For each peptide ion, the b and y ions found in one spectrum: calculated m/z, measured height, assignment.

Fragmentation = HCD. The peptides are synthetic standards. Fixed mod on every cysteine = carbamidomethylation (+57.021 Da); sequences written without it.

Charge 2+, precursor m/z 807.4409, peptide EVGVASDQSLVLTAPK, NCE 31
147.113=36 y1
229.118=29 b2
244.166=78 y2
286.140=57 b3
315.203=39 y3
385.208=13 b4
416.250=35 y4
529.334=41 y5
628.403=19 y6
741.487=19 y7
828.519=26 y8
956.578=21 y9
986.479=11 b10
1071.604=27 y10
1158.636=88 y11
1229.674=100 y12
1385.763=9 y14

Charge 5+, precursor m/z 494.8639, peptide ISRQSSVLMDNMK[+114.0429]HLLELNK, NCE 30
147.113=30 y1
201.123=9 b2
261.156=31 y2
330.177=4 b6++
365.229=4 y6++
374.240=22 y3
379.711=13 b7++
413.901=4 y9+++
436.253=6 b8++
485.283=12 b4
503.282=33 y4
533.938=11 y12+++
554.827=30 y8++
559.287=7 b10++
571.632=14 y13+++
572.315=12 b5
616.366=30 y5
620.348=31 y9++
659.347=36 b6
677.369=32 y10++
729.451=20 y6
734.882=91 y11++
758.416=100 b7
800.403=87 y12++
856.945=37 y13++
866.509=27 y7
871.500=16 b8
1108.647=5 y8

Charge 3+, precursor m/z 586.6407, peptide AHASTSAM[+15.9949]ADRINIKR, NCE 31
175.119=14 y1
209.103=72 b2
280.140=19 b3
367.172=1 b4
400.267=7 y6++
645.851=3 y11++
696.375=8 y12++
739.891=38 y13++
775.409=100 y14++
792.402=1 b15++

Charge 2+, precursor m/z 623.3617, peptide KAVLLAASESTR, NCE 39
175.119=30 y1
200.139=22 b2
276.167=7 y2
299.208=30 b3
363.199=27 y3
412.292=28 b4
492.241=6 y4
525.376=6 b5
579.273=19 y5
596.413=3 b6
650.310=41 y6
721.348=100 y7
834.432=92 y8
947.516=74 y9
1046.584=42 y10
1117.621=33 y11

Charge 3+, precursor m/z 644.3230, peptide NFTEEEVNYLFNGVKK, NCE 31
147.113=51 y1
262.119=50 b2
275.208=27 y2
346.708=6 y6++
363.166=14 b3
374.276=5 y3
403.250=5 y7++
431.298=18 y4
484.782=5 y8++
541.803=18 y9++
545.341=37 y5
591.338=15 y10++
655.859=19 y11++
692.409=100 y6
720.380=39 y12++
750.294=5 b6
784.901=27 y13++
805.493=70 y7
835.425=91 y14++
908.959=11 y15++
968.556=53 y8
1082.599=83 y9
1181.668=36 y10
1310.710=20 y11
1439.753=19 y12

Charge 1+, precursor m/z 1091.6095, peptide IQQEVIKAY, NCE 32
242.150=44 b2
370.208=34 b3
381.213=42 y3
494.297=22 y4
499.251=97 b4
598.320=100 b5
711.404=22 b6
839.499=9 b7
850.467=10 y7
910.536=56 b8